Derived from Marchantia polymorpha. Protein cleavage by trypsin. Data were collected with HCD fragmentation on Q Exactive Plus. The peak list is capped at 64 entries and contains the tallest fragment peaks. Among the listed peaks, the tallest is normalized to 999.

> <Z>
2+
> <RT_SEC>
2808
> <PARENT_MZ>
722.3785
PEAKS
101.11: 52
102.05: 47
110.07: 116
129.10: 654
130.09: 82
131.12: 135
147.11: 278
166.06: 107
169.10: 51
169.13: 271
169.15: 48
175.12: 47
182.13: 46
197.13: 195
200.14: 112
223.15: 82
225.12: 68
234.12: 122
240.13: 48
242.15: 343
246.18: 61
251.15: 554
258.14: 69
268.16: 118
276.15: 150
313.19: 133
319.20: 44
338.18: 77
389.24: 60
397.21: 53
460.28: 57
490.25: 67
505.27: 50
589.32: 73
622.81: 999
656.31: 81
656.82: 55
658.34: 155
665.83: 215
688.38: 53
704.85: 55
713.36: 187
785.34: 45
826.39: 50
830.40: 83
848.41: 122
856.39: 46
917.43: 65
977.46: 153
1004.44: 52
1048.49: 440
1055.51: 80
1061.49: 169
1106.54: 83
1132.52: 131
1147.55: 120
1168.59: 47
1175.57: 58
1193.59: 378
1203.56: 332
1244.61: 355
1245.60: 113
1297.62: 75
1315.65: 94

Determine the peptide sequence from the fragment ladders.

Given a precursor m/z of 722.3785 and a charge of 2+, the neutral mass equals 1442.742 Da.

y series from the C-terminal end, starting value H2O + H+ (19.018):
y1 147.11: +128.09 = K
y2 276.15: +129.04 = E
y3 389.24: +113.09 = L/I
y4 460.28: +71.04 = A
y5 589.32: +129.04 = E
y6 688.38: +99.06 = V
y7 848.41: +160.03 = C(+57.02)
y8 977.46: +129.05 = E
y9 1048.49: +71.03 = A
y10 1147.55: +99.06 = V
y11 1244.61: +97.06 = P
y12 1315.65: +71.04 = A
From the last y ion to the intact peptide (MH+): 128.10 = K

For the b series, read from the N-terminus and start from a proton (1.007):
b2 200.14: +199.13 = tentatively A + K, order unknown
b 1055.51: +855.37 = an unread stretch
b 1168.59: +113.08 = L/I
What is left from the last b ion to MH+ less water: 257.15 = tentatively E + K, or R + T, order unknown

It matches KAPVAEC[Carbamidomethyl]VEAIEK, which is 1442.744 Da by calculation. The ladders do not distinguish L from I.

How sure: 99%
Assigned peaks:
  147.11 y1
  276.15 y2
  389.24 y3
  460.28 y4
  589.32 y5
  688.38 y6
  848.41 y7
  977.46 y8
  1048.49 y9
  1147.55 y10
  1244.61 y11
  622.81 y11 2+
  1315.65 y12
  658.34 y12 2+
  200.14 b2
  1055.51 b10
  1168.59 b11
  129.10 y1-H2O
  130.09 y1-NH3
  258.14 y2-H2O
  830.40 y7-H2O
  182.13 b2-H2O
  101.11 a1
  713.36 precursor-H2O 2+
  169.10 AP internal
  169.13 PV-CO internal
  197.13 PV internal
  268.16 APV internal
  397.21 PVAE internal
  656.31 PVAEC[Carbamidomethyl]V internal
  102.05 imm. E
Probable second peptide in the scan: LQAAGSSGGSYFATK (2+), giving b2 242.15, b3 313.19, y3 319.20, y9 917.43, y11 1061.49, y12 1132.52, y13 1203.56